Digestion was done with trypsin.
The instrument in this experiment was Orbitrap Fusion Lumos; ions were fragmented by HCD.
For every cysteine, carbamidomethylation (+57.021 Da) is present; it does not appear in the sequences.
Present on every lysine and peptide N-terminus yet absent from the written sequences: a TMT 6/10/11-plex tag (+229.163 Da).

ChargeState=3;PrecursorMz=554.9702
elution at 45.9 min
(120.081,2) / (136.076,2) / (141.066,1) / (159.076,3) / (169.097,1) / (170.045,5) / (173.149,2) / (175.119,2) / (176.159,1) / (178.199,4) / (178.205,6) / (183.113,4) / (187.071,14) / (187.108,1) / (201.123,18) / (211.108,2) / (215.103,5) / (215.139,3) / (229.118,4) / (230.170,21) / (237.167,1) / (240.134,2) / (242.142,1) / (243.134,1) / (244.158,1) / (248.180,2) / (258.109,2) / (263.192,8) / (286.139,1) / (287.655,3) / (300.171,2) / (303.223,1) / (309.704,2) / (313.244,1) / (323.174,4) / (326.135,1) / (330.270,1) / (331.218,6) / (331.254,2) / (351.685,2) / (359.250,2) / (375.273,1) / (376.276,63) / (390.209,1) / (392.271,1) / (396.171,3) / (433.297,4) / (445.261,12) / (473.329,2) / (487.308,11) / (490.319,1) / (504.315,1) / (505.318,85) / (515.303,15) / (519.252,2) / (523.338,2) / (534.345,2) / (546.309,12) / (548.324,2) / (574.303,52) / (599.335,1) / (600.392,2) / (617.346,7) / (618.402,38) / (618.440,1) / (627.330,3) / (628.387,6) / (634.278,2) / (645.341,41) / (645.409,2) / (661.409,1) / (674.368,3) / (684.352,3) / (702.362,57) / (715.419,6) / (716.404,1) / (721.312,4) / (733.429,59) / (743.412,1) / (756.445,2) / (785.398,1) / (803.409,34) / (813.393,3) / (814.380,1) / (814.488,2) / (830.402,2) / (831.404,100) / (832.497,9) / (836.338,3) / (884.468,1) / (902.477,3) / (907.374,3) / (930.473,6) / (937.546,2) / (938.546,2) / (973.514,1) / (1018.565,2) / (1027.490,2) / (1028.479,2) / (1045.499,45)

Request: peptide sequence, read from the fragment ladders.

The neutral mass of the precursor (m/z 554.9702, 3+) is 1661.889 Da.

y ladder (C-terminus first), start = water + proton (19.018):
y1 376.276: +357.258 = K(+229.16)
y2 505.318: +129.042 = E
y3 618.402: +113.084 = L/I
y4 733.429: +115.027 = D
y5 832.497: +99.068 = V
y? 1018.565: +186.068 = a gap, perhaps W, or A + D, or E + G
MH+ minus the last y ion: 644.33 = residues not identified by this step

The b-ion series, read from the N-terminus, with a start of 1.007 (one proton):
b1 331.218: +330.211 = T with the terminal +229.16
b2 445.261: +114.043 = N
b3 574.303: +129.042 = E
b4 645.341: +71.038 = A
b5 702.362: +57.021 = G
b6 831.404: +129.042 = E
b7 930.473: +99.069 = V
b8 1045.499: +115.026 = D
The last b ion falls 599.39 short of MH+ minus water, which corresponds to residues not identified by this step

Answer: the peptide is TNEAGEVDLEK, with calculated mass 1661.888 Da. The steps do not tell L from I, so the letters chosen there are not shown by the ladders.

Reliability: near certain
Matched peaks: {"internal GE-CO": 159.08, "internal GE": 187.07, "internal VD-CO": 187.11, "internal EV-CO": 201.12, "internal EV-H2O": 211.11, "internal VD": 215.10, "internal LE-CO": 215.14, "internal EV": 229.12, "whole tag": 230.17, "internal LE": 243.13, "y2-H2O(2+)": 244.16, "internal EAG": 258.11, "internal GEV": 286.14, "a1": 303.22, "y3(2+)": 309.70, "b1": 331.22, "y1-NH3": 359.25, "y1": 376.28, "b2": 445.26, "y2-H2O": 487.31, "y2": 505.32, "a3": 546.31, "b3": 574.30, "y3-H2O": 600.39, "a4": 617.35, "y3": 618.40, "b4-H2O": 627.33, "b4": 645.34, "a5": 674.37, "b5-H2O": 684.35, "b5": 702.36, "y4-H2O": 715.42, "y4-NH3": 716.40, "y4": 733.43, "a6": 803.41, "b6-H2O": 813.39, "b6-NH3": 814.38, "y5-H2O": 814.49, "b6": 831.40, "y5": 832.50, "a7": 902.48, "b7": 930.47, "y7": 1018.57, "b8-H2O": 1027.49, "b8-NH3": 1028.48, "b8": 1045.50}